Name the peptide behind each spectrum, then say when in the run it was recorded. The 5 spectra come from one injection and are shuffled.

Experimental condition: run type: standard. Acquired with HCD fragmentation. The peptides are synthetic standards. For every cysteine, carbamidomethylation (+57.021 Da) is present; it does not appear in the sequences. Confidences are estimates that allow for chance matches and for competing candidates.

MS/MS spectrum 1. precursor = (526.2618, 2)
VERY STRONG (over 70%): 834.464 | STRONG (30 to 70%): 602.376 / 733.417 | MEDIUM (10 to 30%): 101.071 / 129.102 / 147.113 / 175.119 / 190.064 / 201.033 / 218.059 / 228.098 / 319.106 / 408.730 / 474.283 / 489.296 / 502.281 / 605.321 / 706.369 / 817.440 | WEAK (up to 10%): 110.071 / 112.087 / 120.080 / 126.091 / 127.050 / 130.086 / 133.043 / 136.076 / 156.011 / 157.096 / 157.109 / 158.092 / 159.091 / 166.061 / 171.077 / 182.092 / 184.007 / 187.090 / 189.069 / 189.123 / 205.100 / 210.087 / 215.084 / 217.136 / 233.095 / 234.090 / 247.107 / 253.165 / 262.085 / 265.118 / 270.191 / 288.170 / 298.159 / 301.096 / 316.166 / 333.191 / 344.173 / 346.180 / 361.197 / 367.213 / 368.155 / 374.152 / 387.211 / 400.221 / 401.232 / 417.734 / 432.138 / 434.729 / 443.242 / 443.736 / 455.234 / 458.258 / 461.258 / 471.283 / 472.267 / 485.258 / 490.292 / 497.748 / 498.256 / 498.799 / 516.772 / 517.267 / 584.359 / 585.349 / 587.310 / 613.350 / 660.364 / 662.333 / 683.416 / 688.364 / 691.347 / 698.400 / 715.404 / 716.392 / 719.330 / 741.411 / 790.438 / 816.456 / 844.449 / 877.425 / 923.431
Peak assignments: 147.113 y_1, 333.191 y_2, 489.296 y_3, 602.376 y_4, 733.417 y_5, 367.213 y_5²⁺, 834.464 y_6, 417.734 y_6²⁺, 497.748 y_7²⁺, 218.059 b_2, 319.106 b_3, 719.330 b_6, 129.102 y_1-H2O, 130.086 y_1-NH3, 316.166 y_2-NH3, 471.283 y_3-H2O, 472.267 y_3-NH3, 585.349 y_4-NH3, 716.392 y_5-NH3, 816.456 y_6-H2O, 817.440 y_6-NH3, 408.730 y_6-H2O²⁺, 301.096 b_3-H2O, 432.138 b_4-H2O, 190.064 a_2, 205.100 int. TM-CO, 215.084 int. TM-H2O, 233.095 int. TM, 234.090 int. CT-CO, 262.085 int. CT, 270.191 int. IR, 346.180 int. TMI, 401.232 int. MIR, 502.281 int. TMIR, 587.310 int. MIRW, 112.087 immonium R-NH3, 133.043 immonium C(cam), 159.091 immonium W
Matches:
#1 GCTMIRWK (secure, 99%)
Recorded at 27.3 min

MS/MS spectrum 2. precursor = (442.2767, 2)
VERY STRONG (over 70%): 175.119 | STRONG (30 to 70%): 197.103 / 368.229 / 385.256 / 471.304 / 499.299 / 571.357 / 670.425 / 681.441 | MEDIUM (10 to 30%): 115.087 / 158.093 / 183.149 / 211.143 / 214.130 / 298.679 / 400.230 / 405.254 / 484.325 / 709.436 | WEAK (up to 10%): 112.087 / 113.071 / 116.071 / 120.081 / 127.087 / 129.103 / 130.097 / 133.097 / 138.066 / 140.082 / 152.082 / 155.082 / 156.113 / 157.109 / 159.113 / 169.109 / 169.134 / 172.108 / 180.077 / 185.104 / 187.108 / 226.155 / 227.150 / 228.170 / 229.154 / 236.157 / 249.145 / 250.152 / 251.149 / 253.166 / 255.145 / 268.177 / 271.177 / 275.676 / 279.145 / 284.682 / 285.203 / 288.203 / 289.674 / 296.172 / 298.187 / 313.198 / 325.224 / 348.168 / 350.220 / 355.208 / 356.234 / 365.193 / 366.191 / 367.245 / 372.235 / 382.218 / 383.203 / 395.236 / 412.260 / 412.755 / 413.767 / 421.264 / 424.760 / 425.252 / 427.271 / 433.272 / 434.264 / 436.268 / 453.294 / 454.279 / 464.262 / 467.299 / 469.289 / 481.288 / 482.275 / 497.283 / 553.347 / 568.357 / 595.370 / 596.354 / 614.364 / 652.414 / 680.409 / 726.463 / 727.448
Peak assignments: 175.119 y_1, 288.203 y_2, 385.256 y_3, 484.325 y_4, 571.357 y_5, 670.425 y_6, 413.767 y_7²⁺, 214.130 b_2, 313.198 b_3, 400.230 b_4, 499.299 b_5, 250.152 b_5²⁺, 596.354 b_6, 298.679 b_6²⁺, 709.436 b_7, 157.109 y_1-H2O, 158.093 y_1-NH3, 271.177 y_2-NH3, 367.245 y_3-H2O, 368.229 y_3-NH3, 467.299 y_4-NH3, 553.347 y_5-H2O, 652.414 y_6-H2O, 405.254 y_7-NH3²⁺, 197.103 b_2-NH3, 296.172 b_3-NH3, 382.218 b_4-H2O, 383.203 b_4-NH3, 481.288 b_5-H2O, 482.275 b_5-NH3, 289.674 b_6-H2O²⁺, 285.203 a_3, 372.235 a_4, 471.304 a_5, 568.357 a_6, 681.441 a_7, 433.272 prec-H2O²⁺, 159.113 int. VS-CO, 183.149 int. PL-CO, 187.108 int. VS, 211.143 int. PL, 112.087 immonium R-NH3
Matches:
#1 GRVSVPLR (secure, 99%)
Recorded at 21.3 min

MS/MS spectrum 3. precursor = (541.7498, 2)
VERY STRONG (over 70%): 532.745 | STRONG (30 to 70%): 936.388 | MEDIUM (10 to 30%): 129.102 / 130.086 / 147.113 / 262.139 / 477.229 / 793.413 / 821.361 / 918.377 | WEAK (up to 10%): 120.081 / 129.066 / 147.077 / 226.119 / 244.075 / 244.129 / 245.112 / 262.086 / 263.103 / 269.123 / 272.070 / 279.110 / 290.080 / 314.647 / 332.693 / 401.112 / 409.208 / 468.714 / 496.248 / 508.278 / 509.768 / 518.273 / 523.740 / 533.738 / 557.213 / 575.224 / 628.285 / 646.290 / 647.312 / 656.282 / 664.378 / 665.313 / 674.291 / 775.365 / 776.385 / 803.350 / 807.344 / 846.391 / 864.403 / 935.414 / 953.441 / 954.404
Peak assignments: 147.113 y_1, 262.139 y_2, 409.208 y_3, 508.278 y_4, 664.378 y_5, 332.693 y_5²⁺, 793.413 y_6, 477.229 y_7²⁺, 290.080 b_2, 575.224 b_4, 674.291 b_5, 821.361 b_6, 936.388 b_7, 129.102 y_1-H2O, 130.086 y_1-NH3, 244.129 y_2-H2O, 245.112 y_2-NH3, 468.714 y_7-NH3²⁺, 272.070 b_2-H2O, 401.112 b_3-H2O, 557.213 b_4-H2O, 279.110 b_4-H2O²⁺, 656.282 b_5-H2O, 803.350 b_6-H2O, 918.377 b_7-H2O, 262.086 a_2, 532.745 prec-H2O²⁺, 263.103 int. FD, 518.273 int. RVFD, 120.081 immonium F
Matches:
#1 ECERVFDK (secure, 99%)
Recorded at 16.9 min

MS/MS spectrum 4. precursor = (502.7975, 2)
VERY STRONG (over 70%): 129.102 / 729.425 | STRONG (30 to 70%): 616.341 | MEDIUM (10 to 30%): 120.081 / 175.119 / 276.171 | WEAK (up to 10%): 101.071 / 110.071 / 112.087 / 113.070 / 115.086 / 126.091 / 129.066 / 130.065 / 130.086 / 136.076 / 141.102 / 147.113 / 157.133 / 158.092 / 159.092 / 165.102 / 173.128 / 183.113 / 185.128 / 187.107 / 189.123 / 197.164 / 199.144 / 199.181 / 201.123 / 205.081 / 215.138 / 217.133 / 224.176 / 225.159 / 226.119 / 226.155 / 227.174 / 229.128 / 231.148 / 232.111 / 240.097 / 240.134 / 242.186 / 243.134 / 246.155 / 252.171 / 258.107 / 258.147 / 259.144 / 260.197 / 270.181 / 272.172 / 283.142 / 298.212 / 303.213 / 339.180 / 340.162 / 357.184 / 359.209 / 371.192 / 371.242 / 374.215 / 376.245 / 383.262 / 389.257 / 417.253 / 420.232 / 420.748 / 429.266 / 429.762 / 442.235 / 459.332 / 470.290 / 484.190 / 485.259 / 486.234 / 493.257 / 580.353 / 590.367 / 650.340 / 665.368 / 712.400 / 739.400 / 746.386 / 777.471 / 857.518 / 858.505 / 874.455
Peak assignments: 175.119 y_1, 246.155 y_2, 374.215 y_3, 616.341 y_5, 729.425 y_6, 857.518 y_7, 429.266 y_7²⁺, 276.171 b_2, 389.257 b_3, 158.092 y_1-NH3, 229.128 y_2-NH3, 357.184 y_3-NH3, 486.234 y_4-NH3, 712.400 y_6-NH3, 420.748 y_7-NH3²⁺, 259.144 b_2-NH3, 371.242 b_3-H2O, 199.181 int. LL-CO, 215.138 int. LE-CO, 227.174 int. LL, 240.097 int. EQ-H2O, 242.186 int. KL, 243.134 int. LE, 258.107 int. EQ, 371.192 int. LEQ, 101.071 immonium Q, 112.087 immonium R-NH3, 120.081 immonium F
Matches:
#1 FKLLEQAR (secure, 99%)
Recorded at 28.6 min

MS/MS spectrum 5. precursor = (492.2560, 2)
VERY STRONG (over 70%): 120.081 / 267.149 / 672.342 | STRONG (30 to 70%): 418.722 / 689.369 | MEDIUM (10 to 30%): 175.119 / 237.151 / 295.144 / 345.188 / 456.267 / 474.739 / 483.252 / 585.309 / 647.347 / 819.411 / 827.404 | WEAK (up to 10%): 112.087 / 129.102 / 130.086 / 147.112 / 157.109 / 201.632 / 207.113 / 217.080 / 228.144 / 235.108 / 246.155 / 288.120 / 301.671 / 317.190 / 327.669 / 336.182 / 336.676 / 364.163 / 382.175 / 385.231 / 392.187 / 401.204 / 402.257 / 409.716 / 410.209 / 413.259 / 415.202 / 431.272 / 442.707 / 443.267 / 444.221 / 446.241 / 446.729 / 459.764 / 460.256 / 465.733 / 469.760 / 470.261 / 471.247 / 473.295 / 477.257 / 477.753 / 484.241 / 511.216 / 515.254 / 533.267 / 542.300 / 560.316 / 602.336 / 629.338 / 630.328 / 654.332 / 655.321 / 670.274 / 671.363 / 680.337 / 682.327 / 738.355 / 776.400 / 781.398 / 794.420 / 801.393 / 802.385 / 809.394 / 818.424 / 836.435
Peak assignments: 175.119 y_1, 246.155 y_2, 402.257 y_3, 473.295 y_4, 237.151 y_4²⁺, 602.336 y_5, 301.671 y_5²⁺, 689.369 y_6, 345.188 y_6²⁺, 836.435 y_7, 418.722 y_7²⁺, 295.144 b_2, 382.175 b_3, 511.216 b_4, 738.355 b_6, 809.394 b_7, 157.109 y_1-H2O, 228.144 y_2-H2O, 385.231 y_3-NH3, 456.267 y_4-NH3, 585.309 y_5-NH3, 671.363 y_6-H2O, 672.342 y_6-NH3, 336.182 y_6-H2O²⁺, 336.676 y_6-NH3²⁺, 818.424 y_7-H2O, 819.411 y_7-NH3, 409.716 y_7-H2O²⁺, 410.209 y_7-NH3²⁺, 364.163 b_3-H2O, 267.149 a_2, 781.398 a_7, 483.252 prec-H2O²⁺, 207.113 int. FS-CO, 217.080 int. SE, 235.108 int. FS, 288.120 int. SEA, 444.221 int. SEAR, 112.087 immonium R-NH3, 120.081 immonium F
Matches:
#1 FFSEARAR (secure, 99%)
Recorded at 18.9 min